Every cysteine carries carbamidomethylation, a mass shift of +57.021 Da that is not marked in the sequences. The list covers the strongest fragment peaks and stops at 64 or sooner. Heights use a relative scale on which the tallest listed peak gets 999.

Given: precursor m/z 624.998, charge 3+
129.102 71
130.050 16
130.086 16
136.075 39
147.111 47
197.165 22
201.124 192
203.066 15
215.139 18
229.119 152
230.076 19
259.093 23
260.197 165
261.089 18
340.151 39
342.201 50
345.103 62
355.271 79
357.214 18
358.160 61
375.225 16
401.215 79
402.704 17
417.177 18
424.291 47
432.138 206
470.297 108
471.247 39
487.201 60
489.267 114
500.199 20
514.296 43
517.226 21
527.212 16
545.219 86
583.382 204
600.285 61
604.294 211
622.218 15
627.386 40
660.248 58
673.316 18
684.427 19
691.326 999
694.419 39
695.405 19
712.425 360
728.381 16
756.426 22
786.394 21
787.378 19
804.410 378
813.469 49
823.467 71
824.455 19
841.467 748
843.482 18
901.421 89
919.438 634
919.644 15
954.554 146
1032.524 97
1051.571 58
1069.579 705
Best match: KLLDLEELDLSDNDIK
Match confidence: secure
Lower-ranked matches: n/a
Modified residues: none
Calculated mass: 1871.9728 Da
Explained intensity: 89%
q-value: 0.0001
Measured neutral mass: 1871.972 Da
Residues whose order the peaks leave open: K1-L3
Peak assignments: y1 (147.11) | y2 (260.20) | y3 (375.23) | y4 (489.27) | y5 (604.29) | y6 (691.33) | y7 (804.41) | y8 (919.44) | y9 (1032.52) | b3 (355.27) | b4 (470.30) | b5 (583.38) | b6 (712.43) | b7 (841.47) | b8 (954.55) | b9 (1069.58) | y1-H2O (129.10) | y1-NH3 (130.09) | y3-H2O (357.21) | y6-H2O (673.32) | y7-H2O (786.39) | y7-NH3 (787.38) | y8-H2O (901.42) | b6-H2O (694.42) | b6-NH3 (695.41) | b9-H2O (1051.57) | a6 (684.43) | a7 (813.47) | internal LS (201.12) | internal SD (203.07) | internal LD (229.12) | internal DN (230.08) | internal EE (259.09) | internal DLE-H2O (340.15) | internal LLD (342.20) | internal DND (345.10) | internal DLE (358.16) | internal SDND (432.14) | internal LDLE (471.25) | internal DLEE (487.20)

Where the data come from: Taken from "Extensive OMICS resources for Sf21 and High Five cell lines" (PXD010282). The study covers Spodoptera frugiperda and Trichoplusia ni. Sample details: strain: High Five; material: cells; extract: tryptic peptides, high pH reversed-phase prefractionated; method: MaxQuant Andromeda peak list, HCD FTMS. The protease here was trypsin. Note that fragments of known charge are reported as if singly charged.